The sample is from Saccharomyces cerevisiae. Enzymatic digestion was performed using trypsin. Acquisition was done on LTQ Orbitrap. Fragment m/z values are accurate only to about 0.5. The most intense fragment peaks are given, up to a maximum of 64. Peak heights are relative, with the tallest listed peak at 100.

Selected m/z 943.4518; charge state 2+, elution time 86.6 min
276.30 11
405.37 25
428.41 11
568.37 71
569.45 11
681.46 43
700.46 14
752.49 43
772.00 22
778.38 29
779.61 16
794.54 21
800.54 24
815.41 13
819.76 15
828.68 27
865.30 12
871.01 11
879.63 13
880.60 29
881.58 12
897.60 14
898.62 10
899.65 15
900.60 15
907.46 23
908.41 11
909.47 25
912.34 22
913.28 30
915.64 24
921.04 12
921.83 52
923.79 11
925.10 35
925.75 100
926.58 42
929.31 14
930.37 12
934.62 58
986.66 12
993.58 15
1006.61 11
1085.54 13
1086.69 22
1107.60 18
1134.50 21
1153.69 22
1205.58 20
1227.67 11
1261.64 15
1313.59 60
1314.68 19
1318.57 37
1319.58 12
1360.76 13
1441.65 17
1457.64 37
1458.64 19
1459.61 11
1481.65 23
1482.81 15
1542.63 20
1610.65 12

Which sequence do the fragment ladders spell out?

The precursor appears at m/z 943.4518 with charge 2+; its neutral mass is 1884.889 Da.

Beginning at water plus a proton (19.018), read the y ions from the C-terminus:
y2 276.30: +257.28 = possibly A + W, or C(+57.02) + P, or E + K/Q, or R + T (order not shown)
y3 405.37: +129.07 = E
y4 568.37: +163.00 = Y
y5 681.46: +113.09 = L/I
y6 752.49: +71.03 = A
y7 880.60: +128.11 = K/Q
y8 993.58: +112.98 = L/I
y9 1153.69: +160.11 = C(+57.02)
y10 1313.59: +159.90 = C(+57.02)
y11 1441.65: +128.06 = K/Q
y12 1542.63: +100.98 = T
The last y ion falls 343.27 short of MH+, which corresponds to an open gap

b series, reading in from the N-terminus, initial value a proton (1.007):
b ion 1006.61: +1005.60 = an open gap
b ion 1134.50: +127.89 = K/Q
b ion 1205.58: +71.08 = A
b ion 1318.57: +112.99 = L/I
b ion 1481.65: +163.08 = Y
b ion 1610.65: +129.00 = E
What is left from the last b ion to MH+ less water: 257.24 = possibly A + W, or C(+57.02) + P, or E + K/Q, or R + T (order not shown)

Together the steps give {343.27}T(K/Q)C[+57.0215]C[+57.0215]L(K/Q)ALYE{257.28}, with each open stretch written as its mass. Each L may be isoleucine.

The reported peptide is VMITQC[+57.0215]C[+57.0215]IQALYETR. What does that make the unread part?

343.27 = VMI (calculated 343.193)
257.28 = TR (calculated 257.149)
Its calculated mass is 1884.890 Da, and the precursor gives 1884.889.

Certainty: 99%
Ions assigned:
276.30: y2+
405.37: y3+
568.37: y4+
569.45: y4+ 13C
681.46: y5+
752.49: y6+
772.00: y12++
828.68: y13++
880.60: y7+
881.58: y7+ 13C
934.62: precursor-H2O++
993.58: y8+
1006.61: b8+
1134.50: b9+
1153.69: y9+
1205.58: b10+
1313.59: y10+
1314.68: y10+ 13C
1318.57: b11+
1319.58: b11+ 13C
1441.65: y11+
1481.65: b12+
1482.81: b12+ 13C
1542.63: y12+
1610.65: b13+